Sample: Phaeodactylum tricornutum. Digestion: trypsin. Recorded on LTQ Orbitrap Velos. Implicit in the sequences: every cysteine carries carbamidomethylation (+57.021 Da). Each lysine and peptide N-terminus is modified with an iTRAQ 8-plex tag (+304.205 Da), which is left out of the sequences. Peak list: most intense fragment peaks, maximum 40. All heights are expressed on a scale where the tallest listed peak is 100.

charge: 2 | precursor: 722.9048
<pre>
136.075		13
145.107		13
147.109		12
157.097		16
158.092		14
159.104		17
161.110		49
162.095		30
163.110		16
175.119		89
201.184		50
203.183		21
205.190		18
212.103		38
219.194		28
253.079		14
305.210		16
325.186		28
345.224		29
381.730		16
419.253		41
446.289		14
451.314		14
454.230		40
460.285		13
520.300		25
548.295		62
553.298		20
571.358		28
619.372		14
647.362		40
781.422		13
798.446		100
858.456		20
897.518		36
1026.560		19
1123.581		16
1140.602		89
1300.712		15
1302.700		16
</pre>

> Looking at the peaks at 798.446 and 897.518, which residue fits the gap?
The two peaks differ by 99.072; this matches valine (V), residue mass 99.068.

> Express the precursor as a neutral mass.
1443.795 Da, which is the difference m/z − 1.00728 multiplied by 2.

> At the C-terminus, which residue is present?
That is arginine (R).

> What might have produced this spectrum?
- NEVPNLEVAR (99%)

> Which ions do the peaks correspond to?
798.446: y7
175.119: y1
548.295: b2
419.253: b1
454.230: internal PNLE
647.362: b3
212.103: internal PN
897.518: y8
345.224: y3
325.186: internal PNL
520.300: a2
858.456: b5
553.298: internal PNLEV
1026.560: y9
305.210: tag ion
619.372: a3
158.092: y1-NH3
781.422: y7-NH3

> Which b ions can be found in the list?
b1, b2, b3 and b5.

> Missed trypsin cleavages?
No missed cleavages.